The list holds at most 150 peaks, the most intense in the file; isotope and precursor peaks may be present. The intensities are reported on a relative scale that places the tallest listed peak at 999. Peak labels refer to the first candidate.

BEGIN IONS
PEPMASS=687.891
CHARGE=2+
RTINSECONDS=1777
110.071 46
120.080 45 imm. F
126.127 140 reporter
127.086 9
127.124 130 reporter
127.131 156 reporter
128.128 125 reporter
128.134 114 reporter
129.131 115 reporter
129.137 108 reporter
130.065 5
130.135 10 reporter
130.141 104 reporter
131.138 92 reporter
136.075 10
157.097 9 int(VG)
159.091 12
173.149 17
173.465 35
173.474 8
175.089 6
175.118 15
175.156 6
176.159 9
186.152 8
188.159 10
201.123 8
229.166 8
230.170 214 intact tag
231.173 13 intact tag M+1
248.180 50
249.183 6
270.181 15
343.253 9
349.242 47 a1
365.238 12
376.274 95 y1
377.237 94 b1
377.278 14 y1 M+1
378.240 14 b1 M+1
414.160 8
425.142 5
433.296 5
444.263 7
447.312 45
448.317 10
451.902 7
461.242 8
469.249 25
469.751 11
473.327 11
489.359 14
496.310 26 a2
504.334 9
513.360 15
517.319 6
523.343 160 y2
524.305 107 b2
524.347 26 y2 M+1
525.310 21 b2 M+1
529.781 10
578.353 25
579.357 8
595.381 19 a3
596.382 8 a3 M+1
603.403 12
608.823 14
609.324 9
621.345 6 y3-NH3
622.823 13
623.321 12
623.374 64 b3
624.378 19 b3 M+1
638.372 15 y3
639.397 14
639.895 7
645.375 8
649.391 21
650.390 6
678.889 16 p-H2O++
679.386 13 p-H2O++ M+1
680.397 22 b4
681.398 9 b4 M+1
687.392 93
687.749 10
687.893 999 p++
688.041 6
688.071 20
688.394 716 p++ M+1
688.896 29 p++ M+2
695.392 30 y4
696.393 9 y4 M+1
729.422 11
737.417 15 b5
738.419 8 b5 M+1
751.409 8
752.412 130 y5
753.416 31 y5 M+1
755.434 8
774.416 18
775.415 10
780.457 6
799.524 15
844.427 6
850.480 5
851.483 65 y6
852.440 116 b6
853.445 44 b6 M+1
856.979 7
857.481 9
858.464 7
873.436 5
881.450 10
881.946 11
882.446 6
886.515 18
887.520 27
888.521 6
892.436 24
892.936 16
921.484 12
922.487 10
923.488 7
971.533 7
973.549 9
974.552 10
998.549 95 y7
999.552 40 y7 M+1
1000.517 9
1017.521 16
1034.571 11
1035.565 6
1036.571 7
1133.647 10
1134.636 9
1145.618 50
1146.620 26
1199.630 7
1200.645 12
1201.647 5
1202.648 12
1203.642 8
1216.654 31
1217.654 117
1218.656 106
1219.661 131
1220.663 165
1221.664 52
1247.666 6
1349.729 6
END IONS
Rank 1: [+229.1629]-FFVGGN[+0.9840]FK[+229.1629]
Conf.: very strong, 99%
Alternative assignments: none in contention
Modifications: a TMT 6/10/11-plex tag on the N-terminus, deamidation on N6 and a TMT 6/10/11-plex tag on K8
Formula: C62[13C]8H101N11[15N]2O15
Calculated monoisotopic mass: 1373.7749 Da
Cleavages seen: 7 of 7
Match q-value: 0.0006
Protein: Triosephosphate isomerase (CTHT_0025650, G0S613)
Organism: Chaetomium thermophilum
Measured neutral mass: 1373.767 Da
Residues whose order the peaks leave open: none

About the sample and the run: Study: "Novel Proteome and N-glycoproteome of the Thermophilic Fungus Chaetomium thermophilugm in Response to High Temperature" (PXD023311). Organism of origin: Thermochaetoides thermophila. Experimental condition: strain: CGMCC 3.17990; material: mycelium; medium: CCM medium; time: 3 days growth; temperature: 30, 50 and 55 °C mixed in one TMT set; fraction: 18. Protease used: trypsin. Precursors were fragmented using HCD; instrument: Q Exactive Plus.